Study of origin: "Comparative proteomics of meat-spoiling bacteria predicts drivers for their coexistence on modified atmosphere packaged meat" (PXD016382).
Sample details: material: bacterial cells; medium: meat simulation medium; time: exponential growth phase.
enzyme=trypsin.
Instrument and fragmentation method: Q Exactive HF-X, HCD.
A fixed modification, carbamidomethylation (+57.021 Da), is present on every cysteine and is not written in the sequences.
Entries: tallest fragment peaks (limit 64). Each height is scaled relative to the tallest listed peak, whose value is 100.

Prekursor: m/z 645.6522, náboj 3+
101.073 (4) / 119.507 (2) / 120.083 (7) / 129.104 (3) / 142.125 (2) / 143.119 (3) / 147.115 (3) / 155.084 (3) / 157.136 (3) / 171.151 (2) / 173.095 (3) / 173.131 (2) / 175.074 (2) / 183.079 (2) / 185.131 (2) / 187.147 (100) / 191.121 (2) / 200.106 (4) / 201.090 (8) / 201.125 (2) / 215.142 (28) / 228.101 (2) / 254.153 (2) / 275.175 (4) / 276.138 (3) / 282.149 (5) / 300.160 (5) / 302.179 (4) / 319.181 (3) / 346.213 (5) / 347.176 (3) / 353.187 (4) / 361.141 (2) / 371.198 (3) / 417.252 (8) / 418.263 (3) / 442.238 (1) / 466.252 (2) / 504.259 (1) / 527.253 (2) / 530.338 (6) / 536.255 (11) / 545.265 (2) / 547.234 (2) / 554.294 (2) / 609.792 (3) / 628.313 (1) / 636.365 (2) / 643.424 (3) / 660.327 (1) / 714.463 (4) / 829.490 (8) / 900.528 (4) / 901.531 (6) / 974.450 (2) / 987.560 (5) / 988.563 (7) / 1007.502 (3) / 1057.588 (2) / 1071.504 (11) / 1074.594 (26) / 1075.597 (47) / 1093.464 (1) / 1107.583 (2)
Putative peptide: EAVAFGAAFPGAADTM(ox)HQK - 0.90
Error: +18.3 ppm | Bonds covered: 9 of 18 | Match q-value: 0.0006 | Order taken from the database: E1-A2, F5-A8, G11-D14, T15-H17
Peak identities:
101.073 (4) imm. Q / 119.507 (2) none / 120.083 (7) imm. F / 129.104 (3) y1-18 / 142.125 (2) none / 143.119 (3) none / 147.115 (3) y1 / 155.084 (3) none / 157.136 (3) none / 171.151 (2) none / 173.095 (3) a2 / 173.131 (2) none / 175.074 (2) none / 183.079 (2) b2-18 / 185.131 (2) none / 187.147 (100) none / 191.121 (2) none / 200.106 (4) none / 201.090 (8) b2 / 201.125 (2) none / 215.142 (28) none / 228.101 (2) none / 254.153 (2) none / 275.175 (4) y2 / 276.138 (3) none / 282.149 (5) b3-18 / 300.160 (5) b3 / 302.179 (4) none / 319.181 (3) none / 346.213 (5) none / 347.176 (3) none / 353.187 (4) b4-18 / 361.141 (2) none / 371.198 (3) b4 / 417.252 (8) none / 418.263 (3) none / 442.238 (1) none / 466.252 (2) none / 504.259 (1) y10-64^2 / 527.253 (2) y10-18^2 / 530.338 (6) none / 536.255 (11) y10^2 / 545.265 (2) none / 547.234 (2) none / 554.294 (2) none / 609.792 (3) y11^2 / 628.313 (1) b7-18 / 636.365 (2) none / 643.424 (3) none / 660.327 (1) y5 / 714.463 (4) none / 829.490 (8) none / 900.528 (4) none / 901.531 (6) none / 974.450 (2) y9 / 987.560 (5) none / 988.563 (7) none / 1007.502 (3) y10-64 / 1057.588 (2) none / 1071.504 (11) y10 / 1074.594 (26) none / 1075.597 (47) none / 1093.464 (1) none / 1107.583 (2) none
Probable co-eluting peptide: TISSADALIAAGAK (2+, m/z 644.87): b2 215.14, y4 346.21, y5 417.25, y6 530.34, y7 643.42, y8 714.46, y9 829.49, y10 900.53, y11 987.56, y12 1074.59